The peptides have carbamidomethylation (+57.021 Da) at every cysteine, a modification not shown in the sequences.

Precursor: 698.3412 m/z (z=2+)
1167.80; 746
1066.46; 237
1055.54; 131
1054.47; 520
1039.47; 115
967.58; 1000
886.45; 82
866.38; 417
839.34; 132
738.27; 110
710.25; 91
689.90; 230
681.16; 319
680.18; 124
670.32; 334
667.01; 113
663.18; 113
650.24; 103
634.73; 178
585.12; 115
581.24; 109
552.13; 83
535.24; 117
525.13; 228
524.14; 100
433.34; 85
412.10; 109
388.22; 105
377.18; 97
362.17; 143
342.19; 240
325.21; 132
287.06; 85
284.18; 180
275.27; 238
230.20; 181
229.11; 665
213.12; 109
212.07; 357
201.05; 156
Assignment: NNLSSDDDFIKK (0.99)
Modified residues: none | Chemical formula: C59H94N16O23 | Cleavages seen: 7 of 11 | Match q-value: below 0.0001 | Organism: Bacillus subtilis
Peak assignments: y2 275.27, y3 388.22, y4 535.24, y5 650.24, y8 967.58, y9 1054.47, y10 1167.80, b2 229.11, b3 342.19, b2-NH3 212.07, b3-NH3 325.21, b4-NH3 412.10, a2 201.05, y9 M+1 1055.54

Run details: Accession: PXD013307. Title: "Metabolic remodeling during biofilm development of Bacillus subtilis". The sample analysed here came from Bacillus subtilis subsp. subtilis NCIB 3610 = ATCC 6051 = DSM 10. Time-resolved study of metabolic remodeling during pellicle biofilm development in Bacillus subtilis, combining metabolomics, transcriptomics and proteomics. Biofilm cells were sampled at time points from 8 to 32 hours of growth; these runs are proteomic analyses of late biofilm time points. The sample: strain: NCIB 3610; material: pellicle biofilm cells; time: 28 h. The protease used was trypsin. Fragmentation: HCD. Fragment tolerance: 0.5 m/z.